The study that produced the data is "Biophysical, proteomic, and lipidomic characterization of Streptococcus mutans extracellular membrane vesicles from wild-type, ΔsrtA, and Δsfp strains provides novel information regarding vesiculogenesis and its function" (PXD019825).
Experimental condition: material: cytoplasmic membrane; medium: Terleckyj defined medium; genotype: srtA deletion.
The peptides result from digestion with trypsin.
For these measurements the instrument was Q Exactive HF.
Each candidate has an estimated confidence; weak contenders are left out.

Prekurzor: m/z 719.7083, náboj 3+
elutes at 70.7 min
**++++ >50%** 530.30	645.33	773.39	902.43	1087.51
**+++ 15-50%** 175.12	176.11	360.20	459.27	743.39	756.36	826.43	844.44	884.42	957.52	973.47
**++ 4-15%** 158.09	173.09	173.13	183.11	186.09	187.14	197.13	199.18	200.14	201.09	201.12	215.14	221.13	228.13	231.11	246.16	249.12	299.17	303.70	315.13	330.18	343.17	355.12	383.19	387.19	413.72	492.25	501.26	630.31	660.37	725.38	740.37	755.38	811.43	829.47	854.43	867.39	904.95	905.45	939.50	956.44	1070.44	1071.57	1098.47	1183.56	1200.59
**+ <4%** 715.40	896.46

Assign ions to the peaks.
ion	m/z
y1	175.12
y2	246.16
y3	360.20
y4	459.27
y5	530.30
y6	645.33
y7	773.39
y7++	387.19
y8	902.43
y9	973.47
y10	1087.51
y11	1200.59
b2	200.14
b5	501.26
b6	630.31
b7	743.39
b8	844.44
b9	957.52
y1-NH3	158.09
y3-NH3	343.17
y7-H2O	755.38
y7-NH3	756.36
y8-H2O	884.42
y9-NH3	956.44
y11-NH3	1183.56
b2-NH3	183.11
b7-H2O	725.38
b8-H2O	826.43
b8-H2O++	413.72
a7	715.40
int(TA)	173.09
int(NA)	186.09
int(LT-CO)	187.14
int(LT-H2O)	197.13
int(AE)	201.09
int(LT)	215.14
int(LN)	228.13
int(LNA)	299.17
int(NAE)	315.13

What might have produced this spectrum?
AKETAELTLLNAEQDAVNAR (0.99)

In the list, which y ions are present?
y1, y2, y3, y4, y5, y6, y7, y8, y9, y10 and y11.

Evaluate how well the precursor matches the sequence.
The computed m/z is 719.7097; the error is therefore -2.0 ppm.

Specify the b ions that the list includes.
b2, b5, b6, b7, b8 and b9.